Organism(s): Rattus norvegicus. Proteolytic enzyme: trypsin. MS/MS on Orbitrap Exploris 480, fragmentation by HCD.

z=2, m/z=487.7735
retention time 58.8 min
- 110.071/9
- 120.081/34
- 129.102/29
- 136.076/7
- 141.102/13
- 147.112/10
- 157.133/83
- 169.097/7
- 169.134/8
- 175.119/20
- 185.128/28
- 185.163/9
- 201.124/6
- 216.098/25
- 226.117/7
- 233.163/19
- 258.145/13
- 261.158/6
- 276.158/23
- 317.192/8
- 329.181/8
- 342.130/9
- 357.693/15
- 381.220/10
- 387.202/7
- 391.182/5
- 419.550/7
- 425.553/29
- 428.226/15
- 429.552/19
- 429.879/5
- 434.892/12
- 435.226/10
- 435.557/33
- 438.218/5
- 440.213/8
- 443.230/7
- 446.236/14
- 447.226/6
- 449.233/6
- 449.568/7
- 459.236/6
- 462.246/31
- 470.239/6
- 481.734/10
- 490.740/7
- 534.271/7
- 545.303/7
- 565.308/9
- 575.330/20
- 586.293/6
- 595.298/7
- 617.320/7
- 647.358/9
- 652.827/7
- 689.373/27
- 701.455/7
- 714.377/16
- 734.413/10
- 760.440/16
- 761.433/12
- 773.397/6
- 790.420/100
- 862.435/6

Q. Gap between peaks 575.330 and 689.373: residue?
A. Gap: 114.043 | Match: asparagine (N) | Residue mass: 114.043

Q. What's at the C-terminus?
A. Residue: arginine (R).

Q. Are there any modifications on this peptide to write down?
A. No.

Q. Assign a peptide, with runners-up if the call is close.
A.
* AITNIWTR	0.98

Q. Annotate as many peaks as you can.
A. 157.133 (a2); 175.119 (y1); 185.128 (b2); 387.202 (y6-NH3++); 462.246 (y3); 575.330 (y4); 689.373 (y5); 773.397 (y6-NH3); 790.420 (y6)
Likely also present: SQLLIMDR [z=2] - 216.098 (b2); 329.181 (b3); 534.271 (y4); 647.358 (y5); 760.440 (y6)